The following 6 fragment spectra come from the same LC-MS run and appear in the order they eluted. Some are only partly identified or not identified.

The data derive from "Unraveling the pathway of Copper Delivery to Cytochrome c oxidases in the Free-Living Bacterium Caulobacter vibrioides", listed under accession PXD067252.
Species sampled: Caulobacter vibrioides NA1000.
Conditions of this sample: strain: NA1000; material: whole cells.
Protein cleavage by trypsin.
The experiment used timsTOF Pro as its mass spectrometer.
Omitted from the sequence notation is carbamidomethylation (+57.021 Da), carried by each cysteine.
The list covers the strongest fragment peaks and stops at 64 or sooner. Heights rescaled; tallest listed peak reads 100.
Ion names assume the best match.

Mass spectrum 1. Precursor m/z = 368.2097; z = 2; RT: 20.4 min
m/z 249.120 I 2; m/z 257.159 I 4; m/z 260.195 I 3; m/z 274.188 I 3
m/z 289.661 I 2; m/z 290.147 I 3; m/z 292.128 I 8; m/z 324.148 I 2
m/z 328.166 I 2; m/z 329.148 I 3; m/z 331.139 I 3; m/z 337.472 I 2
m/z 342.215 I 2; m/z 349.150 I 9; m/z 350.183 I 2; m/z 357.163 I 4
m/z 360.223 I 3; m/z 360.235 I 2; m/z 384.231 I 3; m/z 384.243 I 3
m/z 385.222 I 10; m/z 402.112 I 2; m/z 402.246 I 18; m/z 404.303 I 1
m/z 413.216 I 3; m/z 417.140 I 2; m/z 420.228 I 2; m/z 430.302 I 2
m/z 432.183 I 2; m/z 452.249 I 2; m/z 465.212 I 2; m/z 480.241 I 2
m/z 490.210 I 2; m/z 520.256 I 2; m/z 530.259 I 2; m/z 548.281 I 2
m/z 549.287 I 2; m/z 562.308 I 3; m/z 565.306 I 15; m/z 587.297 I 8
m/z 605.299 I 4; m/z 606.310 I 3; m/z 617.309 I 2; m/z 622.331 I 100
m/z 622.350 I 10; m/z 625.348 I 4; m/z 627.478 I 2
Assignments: no ion series assigned
Peptide candidates: unassigned
Precursor neutral mass: 734.405 Da

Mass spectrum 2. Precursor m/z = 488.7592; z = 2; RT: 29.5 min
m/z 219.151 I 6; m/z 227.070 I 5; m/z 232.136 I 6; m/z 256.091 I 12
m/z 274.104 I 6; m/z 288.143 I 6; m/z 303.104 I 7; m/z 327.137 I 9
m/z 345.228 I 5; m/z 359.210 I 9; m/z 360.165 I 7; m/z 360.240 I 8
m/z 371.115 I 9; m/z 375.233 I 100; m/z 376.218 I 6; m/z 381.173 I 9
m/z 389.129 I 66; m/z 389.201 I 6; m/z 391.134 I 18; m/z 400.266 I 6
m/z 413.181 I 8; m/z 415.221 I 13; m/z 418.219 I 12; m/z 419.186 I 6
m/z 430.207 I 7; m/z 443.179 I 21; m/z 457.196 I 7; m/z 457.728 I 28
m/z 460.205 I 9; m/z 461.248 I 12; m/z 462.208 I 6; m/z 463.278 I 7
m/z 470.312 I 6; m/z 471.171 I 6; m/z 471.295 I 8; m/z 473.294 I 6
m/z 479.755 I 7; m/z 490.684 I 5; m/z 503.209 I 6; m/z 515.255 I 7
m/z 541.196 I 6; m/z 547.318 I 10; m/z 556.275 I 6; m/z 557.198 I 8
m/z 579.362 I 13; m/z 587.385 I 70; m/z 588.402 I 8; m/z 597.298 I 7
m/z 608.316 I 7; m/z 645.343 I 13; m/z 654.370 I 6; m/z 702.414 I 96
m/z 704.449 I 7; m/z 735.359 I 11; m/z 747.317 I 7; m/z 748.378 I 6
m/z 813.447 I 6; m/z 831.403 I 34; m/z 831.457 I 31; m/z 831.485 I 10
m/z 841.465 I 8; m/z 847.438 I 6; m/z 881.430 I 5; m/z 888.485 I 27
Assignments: [(256.091, "b3-H2O"), (274.104, "b3"), (371.115, "b4-H2O"), (375.233, "y3"), (389.129, "b4"), (415.221, "int DVIS"), (470.312, "y4-H2O"), (471.295, "y4-NH3"), (587.385, "y5"), (702.414, "y6"), (813.447, "y7-H2O"), (831.457, "y7"), (888.485, "y8")]
Peptide candidates: {"SGEDVISLR isolated at M+1": "80%"}
Precursor neutral mass: 975.504 Da (M+1 peak)

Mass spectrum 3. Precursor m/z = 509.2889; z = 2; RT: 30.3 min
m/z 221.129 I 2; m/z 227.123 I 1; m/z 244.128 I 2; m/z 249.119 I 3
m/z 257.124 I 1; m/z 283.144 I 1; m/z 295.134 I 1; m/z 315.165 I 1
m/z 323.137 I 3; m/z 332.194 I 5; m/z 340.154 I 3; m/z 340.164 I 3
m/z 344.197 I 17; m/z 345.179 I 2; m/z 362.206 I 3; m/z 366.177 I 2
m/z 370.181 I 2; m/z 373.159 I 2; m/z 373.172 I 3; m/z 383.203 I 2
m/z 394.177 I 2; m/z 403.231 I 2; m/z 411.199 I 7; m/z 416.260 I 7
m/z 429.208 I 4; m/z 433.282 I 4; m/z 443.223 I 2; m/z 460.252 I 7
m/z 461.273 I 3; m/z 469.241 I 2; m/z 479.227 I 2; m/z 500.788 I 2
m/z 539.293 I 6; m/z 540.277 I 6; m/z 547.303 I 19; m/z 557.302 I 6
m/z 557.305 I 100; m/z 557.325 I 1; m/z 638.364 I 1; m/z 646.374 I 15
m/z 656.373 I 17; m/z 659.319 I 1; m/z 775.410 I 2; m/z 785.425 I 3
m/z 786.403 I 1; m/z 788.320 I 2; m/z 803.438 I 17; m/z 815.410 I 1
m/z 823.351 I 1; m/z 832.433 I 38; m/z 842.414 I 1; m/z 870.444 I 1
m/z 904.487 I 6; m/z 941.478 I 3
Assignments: no ion series assigned
Peptide candidates: no reliable match
Precursor neutral mass: 1016.563 Da

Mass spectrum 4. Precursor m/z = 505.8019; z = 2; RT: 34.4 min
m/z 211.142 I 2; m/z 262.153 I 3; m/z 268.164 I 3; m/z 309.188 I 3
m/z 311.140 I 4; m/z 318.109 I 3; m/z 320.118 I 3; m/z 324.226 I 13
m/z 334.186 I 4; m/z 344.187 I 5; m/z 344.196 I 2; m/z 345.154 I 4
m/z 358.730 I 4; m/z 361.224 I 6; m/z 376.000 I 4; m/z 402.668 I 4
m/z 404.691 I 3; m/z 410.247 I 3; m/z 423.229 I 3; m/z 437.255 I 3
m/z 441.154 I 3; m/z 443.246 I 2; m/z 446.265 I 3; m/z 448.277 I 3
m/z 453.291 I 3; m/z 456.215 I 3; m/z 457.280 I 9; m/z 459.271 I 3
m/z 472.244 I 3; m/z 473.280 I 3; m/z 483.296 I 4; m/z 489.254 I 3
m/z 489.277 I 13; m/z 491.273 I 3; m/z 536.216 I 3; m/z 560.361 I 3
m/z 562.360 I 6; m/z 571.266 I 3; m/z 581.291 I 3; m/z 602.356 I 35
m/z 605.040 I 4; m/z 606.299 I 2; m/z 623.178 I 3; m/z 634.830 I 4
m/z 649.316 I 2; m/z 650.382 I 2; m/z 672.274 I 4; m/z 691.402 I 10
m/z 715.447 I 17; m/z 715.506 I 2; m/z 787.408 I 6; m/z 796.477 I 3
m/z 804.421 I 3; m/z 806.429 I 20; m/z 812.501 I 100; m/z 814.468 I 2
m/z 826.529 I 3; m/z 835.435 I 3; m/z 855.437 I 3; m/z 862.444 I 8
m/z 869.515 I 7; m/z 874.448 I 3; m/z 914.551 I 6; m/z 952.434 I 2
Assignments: no ion series assigned
Peptide candidates: none found
Precursor neutral mass: 1009.589 Da

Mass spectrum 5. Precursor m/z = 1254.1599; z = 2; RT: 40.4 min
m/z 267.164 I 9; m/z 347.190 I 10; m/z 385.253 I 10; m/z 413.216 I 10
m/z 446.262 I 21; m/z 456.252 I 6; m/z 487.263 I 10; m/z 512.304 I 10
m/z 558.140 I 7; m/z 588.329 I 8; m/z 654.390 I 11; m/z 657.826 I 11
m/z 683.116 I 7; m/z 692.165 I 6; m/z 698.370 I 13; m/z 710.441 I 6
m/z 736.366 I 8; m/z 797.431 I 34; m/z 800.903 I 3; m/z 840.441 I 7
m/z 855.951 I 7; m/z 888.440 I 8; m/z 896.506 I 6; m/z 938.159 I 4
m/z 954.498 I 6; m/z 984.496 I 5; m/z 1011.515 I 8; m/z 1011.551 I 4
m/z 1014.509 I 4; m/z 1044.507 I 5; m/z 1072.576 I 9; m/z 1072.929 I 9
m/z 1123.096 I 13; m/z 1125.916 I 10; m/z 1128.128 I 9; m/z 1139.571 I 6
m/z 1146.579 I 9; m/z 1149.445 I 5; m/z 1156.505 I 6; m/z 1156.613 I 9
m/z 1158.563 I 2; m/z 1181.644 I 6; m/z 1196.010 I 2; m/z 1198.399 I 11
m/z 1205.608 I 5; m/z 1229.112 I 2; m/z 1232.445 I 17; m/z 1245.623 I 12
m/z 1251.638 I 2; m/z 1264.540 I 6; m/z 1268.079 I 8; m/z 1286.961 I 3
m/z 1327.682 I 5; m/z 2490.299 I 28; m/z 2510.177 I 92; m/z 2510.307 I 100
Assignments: no ion series assigned
Peptide candidates: no peptide assigned
Precursor neutral mass: 2506.305 Da

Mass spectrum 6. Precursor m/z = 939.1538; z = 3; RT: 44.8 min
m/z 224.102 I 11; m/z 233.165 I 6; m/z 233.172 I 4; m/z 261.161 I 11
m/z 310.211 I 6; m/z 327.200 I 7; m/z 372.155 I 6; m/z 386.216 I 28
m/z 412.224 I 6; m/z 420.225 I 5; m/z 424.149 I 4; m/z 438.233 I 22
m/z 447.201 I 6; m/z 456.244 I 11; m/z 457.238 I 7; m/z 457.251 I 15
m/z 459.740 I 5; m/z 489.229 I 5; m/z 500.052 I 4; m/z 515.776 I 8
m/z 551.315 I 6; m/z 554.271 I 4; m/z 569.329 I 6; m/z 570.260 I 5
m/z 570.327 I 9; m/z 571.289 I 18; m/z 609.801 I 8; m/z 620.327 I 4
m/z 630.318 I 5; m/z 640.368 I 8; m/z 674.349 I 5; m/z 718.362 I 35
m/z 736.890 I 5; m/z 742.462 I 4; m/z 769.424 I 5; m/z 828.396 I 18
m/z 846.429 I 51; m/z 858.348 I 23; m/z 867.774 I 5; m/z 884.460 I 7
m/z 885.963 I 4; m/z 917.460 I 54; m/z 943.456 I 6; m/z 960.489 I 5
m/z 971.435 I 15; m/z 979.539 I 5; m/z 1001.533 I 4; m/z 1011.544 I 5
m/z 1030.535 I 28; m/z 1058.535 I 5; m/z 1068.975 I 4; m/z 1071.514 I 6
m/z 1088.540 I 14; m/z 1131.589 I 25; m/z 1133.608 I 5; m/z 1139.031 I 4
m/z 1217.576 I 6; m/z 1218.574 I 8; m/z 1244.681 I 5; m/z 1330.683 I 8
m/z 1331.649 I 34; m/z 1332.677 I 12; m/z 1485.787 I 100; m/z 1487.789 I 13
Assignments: no ion series assigned
Peptide candidates: not identified
Precursor neutral mass: 2814.440 Da